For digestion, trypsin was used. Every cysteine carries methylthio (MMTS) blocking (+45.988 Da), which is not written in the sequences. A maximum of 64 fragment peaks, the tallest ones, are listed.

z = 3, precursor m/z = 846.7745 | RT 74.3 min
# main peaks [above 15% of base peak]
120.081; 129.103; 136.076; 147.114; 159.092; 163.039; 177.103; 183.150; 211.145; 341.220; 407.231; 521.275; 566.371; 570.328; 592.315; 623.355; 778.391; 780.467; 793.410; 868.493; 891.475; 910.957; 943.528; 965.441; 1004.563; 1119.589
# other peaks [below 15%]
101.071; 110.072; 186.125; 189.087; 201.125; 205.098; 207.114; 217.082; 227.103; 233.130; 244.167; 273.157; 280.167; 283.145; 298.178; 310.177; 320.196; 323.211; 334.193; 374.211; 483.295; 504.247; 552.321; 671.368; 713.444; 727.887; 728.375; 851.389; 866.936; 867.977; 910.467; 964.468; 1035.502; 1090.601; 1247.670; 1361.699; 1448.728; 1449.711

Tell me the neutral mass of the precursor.
A neutral mass of 2537.302 Da follows from (m/z − 1.00728) × 3.

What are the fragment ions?
ion	m/z
y1	147.11
y2	310.18
y3	407.23
y4	521.28
y5	592.32
y6	778.39
y7	891.48
y8	1004.56
y9	1119.59
y11	1361.70
y12	1448.73
b3	273.16
b6	570.33
b7++	334.19
b8	780.47
b9	943.53
b10	1090.60
y1-H2O	129.10
y4-NH3	504.25
b6-H2O	552.32
int(IP-CO)	183.15
int(GK)	186.13
int(SI)	201.13
int(IP)	211.15
int(PSI-H2O)	280.17
int(PSI)	298.18
int(PIY)	374.21
Imm-Q	101.07
Imm-F	120.08
Imm-Y	136.08
Imm-W	159.09

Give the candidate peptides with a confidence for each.
* SGKPSIPIYFSNQDLLWANPYK (secure, 99%)

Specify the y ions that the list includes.
y1, y2, y3, y4, y5, y6, y7, y8, y9, y11 and y12.